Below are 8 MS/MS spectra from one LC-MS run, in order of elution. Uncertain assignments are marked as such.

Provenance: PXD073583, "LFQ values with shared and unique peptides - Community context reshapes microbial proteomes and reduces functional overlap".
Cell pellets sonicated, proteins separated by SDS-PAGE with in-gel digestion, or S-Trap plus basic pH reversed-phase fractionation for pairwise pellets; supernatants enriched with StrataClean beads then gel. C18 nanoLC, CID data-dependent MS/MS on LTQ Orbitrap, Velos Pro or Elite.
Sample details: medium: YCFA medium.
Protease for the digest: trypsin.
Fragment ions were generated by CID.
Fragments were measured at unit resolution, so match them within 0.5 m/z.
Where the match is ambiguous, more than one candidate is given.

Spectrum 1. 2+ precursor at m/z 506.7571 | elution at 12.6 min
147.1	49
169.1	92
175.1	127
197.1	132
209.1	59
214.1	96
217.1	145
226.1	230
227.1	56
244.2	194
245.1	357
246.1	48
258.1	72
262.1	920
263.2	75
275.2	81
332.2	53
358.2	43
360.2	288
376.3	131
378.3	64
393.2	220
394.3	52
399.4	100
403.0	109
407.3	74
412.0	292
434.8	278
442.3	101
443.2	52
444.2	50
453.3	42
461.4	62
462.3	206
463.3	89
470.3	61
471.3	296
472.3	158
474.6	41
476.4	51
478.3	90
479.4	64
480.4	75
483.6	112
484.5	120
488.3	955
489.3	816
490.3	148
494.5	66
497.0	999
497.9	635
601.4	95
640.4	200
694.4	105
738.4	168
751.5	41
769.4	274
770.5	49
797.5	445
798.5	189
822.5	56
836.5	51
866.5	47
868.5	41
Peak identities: y_1 +K (147.1); y_2 +Q (275.2); y_5 +EVH (640.4); y_6 +E (769.4); y_7 +V (868.5); y_7^2 (434.8); y_8^2 +S (478.3); b_3 +GSV (244.2); b_6 +EEV (601.4); b_7 +H (738.4); b_8 +Q (866.5); y_2-NH3 (258.1); y_6-H2O (751.5); b_3-H2O (226.1); y_6+i (770.5)
Best hit: GSVEEVHQK (0.95)

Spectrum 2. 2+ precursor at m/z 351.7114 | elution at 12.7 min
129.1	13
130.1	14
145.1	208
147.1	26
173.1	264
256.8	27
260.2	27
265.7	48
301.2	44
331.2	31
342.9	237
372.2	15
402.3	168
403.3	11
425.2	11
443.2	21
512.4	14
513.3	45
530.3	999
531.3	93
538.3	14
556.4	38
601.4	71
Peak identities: y_1 +K (147.1); y_2 +L (260.2); y_3 +A (331.2); y_4 +A (402.3); y_5 +Q (530.3); y_5^2 (265.7); y_6 +A (601.4); b_2 +TA (173.1); b_4 +QA (372.2); b_5 +A (443.2); b_6 +L (556.4); y_1-H2O (129.1); y_5-NH3 (513.3); b_5-H2O (425.2); b_6-H2O (538.3); a_2 (145.1); prec-H2O^2 (342.9); y_4+i (403.3); y_5+i (531.3)
Best hit: TAQAALK (0.98)

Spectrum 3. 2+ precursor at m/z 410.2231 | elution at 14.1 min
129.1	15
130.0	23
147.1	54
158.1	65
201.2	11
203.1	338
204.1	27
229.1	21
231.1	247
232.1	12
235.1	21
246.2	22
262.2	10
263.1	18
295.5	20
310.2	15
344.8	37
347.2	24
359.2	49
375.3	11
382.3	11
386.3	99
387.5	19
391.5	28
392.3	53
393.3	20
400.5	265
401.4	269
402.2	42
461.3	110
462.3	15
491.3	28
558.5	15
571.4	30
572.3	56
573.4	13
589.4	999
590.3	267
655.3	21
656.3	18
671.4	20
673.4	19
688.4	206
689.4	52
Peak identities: y_1 +K (147.1); y_2 +V (246.2); y_3 +T (347.2); y_4 +N (461.3); y_5 +Q (589.4); y_6 +V (688.4); y_6^2 (344.8); b_2 +MV (231.1); b_3 +Q (359.2); b_6 +NTV (673.4); y_1-NH3 (130.0); y_2-NH3 (229.1); y_5-H2O (571.4); y_5-NH3 (572.3); y_6-NH3 (671.4); b_6-H2O (655.3); a_2 (203.1); prec-H2O^2 (401.4); y_4+i (462.3); y_5-NH3+i (573.4); y_5+i (590.3); y_6+i (689.4)
Best hit: MVQNTVK (0.98)

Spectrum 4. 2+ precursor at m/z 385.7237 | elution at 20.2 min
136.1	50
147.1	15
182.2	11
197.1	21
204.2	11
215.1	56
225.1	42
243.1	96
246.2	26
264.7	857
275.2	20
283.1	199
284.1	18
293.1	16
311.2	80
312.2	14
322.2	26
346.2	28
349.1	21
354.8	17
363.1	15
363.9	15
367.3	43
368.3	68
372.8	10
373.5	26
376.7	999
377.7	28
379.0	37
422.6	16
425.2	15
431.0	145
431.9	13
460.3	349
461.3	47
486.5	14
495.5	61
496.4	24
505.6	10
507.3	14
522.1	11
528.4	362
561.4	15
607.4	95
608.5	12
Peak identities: -
Best hit: none found

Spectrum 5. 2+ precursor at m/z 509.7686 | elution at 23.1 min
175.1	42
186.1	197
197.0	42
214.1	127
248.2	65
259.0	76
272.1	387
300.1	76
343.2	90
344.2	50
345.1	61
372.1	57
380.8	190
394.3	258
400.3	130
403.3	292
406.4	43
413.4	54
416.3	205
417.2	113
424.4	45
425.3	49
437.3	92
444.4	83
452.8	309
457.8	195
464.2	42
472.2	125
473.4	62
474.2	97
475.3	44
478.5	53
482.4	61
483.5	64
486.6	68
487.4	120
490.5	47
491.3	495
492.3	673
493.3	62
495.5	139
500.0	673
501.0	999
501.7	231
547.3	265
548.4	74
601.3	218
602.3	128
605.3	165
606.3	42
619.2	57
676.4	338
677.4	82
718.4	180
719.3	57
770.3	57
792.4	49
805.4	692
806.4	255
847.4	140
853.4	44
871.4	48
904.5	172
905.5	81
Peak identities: y_1 +R (175.1); y_2 +P (272.1); y_3 +K (400.3); y_4 +F (547.3); y_5 +E (676.4); y_6 +E (805.4); y_6^2 (403.3); y_7 +V (904.5); y_7^2 (452.8); b_2 +NV (214.1); b_3 +E (343.2); b_4 +E (472.2); b_5 +F (619.2); b_2-NH3 (197.0); b_5-H2O (601.3); a_2 (186.1); prec-H2O^2 (501.0); y_4+i (548.4); y_5+i (677.4); y_6+i (806.4); y_7+i (905.5)
Best hit: NVEEFKPR (0.98)

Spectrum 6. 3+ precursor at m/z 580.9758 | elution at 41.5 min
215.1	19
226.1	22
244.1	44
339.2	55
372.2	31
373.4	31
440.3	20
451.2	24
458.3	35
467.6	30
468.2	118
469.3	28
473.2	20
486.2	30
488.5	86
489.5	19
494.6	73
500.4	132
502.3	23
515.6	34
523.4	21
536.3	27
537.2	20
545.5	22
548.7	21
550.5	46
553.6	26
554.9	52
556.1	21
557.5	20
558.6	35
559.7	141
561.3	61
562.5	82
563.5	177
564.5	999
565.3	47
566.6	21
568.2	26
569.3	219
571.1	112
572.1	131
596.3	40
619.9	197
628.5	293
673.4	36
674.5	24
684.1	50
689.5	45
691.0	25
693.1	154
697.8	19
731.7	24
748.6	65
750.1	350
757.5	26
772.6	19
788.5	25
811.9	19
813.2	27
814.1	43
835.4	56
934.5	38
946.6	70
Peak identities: -
Best hit: unassigned

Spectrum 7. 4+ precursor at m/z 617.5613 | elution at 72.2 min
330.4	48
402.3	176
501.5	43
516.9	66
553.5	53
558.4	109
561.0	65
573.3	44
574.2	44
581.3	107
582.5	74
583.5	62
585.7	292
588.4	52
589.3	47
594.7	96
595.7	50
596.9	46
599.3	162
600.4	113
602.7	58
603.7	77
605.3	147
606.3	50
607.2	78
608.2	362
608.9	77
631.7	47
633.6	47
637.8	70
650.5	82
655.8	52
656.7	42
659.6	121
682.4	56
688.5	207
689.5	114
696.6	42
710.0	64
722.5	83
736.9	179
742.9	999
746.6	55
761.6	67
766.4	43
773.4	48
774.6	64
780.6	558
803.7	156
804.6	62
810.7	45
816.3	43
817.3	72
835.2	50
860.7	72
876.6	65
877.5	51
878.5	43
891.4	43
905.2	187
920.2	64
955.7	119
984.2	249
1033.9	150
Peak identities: y_3 +VQR (402.3); y_5 +GV (558.4); y_6 +T (659.6); y_17^3 (688.5); y_18^3 +Y (742.9); y_19^3 +I (780.6); b_10^2 (608.2); b_15^2 (905.2); b_16^2 +T (955.7); b_17^2 +G (984.2); b_18^2 +V (1033.9); b_19^3 +V (722.5); b_10-H2O^2 (599.3); y_16^3 or b_17-H2O^3 (650.5)
Best hit: GAIYNEYFEKEHDIVTGVVQR (0.75) / something unlisted (0.25)

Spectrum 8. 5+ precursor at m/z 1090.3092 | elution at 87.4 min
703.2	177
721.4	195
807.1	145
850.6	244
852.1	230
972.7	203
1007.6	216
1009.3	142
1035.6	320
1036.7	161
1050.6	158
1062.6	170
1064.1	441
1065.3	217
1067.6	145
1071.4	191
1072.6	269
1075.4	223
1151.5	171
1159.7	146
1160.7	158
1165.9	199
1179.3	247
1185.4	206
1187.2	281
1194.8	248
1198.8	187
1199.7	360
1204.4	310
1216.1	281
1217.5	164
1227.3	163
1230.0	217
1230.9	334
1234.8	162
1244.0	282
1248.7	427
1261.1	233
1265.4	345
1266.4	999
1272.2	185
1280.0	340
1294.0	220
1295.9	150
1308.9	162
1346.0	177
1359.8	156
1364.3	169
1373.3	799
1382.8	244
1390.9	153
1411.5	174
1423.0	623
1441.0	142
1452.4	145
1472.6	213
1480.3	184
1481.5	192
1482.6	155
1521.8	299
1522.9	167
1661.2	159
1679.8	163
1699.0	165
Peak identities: -
Best hit: unknown